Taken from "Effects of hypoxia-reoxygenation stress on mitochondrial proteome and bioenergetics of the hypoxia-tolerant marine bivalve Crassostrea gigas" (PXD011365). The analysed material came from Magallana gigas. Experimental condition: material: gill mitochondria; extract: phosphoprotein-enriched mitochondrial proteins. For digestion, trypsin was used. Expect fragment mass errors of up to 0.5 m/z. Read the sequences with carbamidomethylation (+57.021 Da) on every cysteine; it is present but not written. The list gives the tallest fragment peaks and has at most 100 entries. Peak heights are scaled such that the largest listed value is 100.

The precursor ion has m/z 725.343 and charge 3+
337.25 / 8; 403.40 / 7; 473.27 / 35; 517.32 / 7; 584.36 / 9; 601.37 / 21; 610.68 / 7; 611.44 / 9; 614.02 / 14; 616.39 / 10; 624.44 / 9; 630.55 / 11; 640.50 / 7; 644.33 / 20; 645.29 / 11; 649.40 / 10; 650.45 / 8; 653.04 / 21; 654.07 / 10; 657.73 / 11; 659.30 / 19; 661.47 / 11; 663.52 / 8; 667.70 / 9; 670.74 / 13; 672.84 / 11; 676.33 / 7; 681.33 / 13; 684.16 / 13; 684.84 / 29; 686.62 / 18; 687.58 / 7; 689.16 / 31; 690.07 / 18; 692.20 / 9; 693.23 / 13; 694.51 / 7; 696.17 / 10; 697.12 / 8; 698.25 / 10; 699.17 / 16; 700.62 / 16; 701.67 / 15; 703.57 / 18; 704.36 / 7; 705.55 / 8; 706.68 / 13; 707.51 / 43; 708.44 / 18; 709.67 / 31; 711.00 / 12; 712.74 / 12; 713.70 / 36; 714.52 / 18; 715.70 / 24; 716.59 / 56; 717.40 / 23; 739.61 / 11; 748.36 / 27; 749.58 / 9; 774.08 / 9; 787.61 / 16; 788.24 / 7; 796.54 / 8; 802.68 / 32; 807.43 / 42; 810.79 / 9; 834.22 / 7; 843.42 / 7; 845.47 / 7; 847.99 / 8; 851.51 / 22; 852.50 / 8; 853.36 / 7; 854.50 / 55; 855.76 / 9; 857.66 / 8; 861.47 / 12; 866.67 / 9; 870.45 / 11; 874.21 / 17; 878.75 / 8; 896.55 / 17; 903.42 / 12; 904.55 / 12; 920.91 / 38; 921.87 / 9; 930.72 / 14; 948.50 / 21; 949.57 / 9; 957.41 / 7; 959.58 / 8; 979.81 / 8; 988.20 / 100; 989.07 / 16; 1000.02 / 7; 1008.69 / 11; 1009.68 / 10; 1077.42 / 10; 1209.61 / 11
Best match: AQDQQGEIKVESMEQPNSR - 0.99
Elemental formula: C87H144N28O35S; Calculated monoisotopic mass: 2173.0070 Da; Intensity explained: 26%; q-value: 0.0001; Order not shown by the fragments: A1-Q2, K9-V10, M13-E14, P16-R19
Ions assigned:
y4 473.27
y5-NH3 584.36
y5 601.37
b11(2+) 614.02
y11(2+) 653.04
y12(2+) 709.67
y13(2+) 774.08
b14(2+) 787.61
y14(2+) 802.68
y7-H2O 843.42
b15(2+) 851.51
y15-H2O(2+) 857.66
y7 861.47
y15(2+) 866.67
b8 870.45
y16(2+) 930.72
y8 948.50
y8 13C 949.57
y17(2+) 988.20
y9 1077.42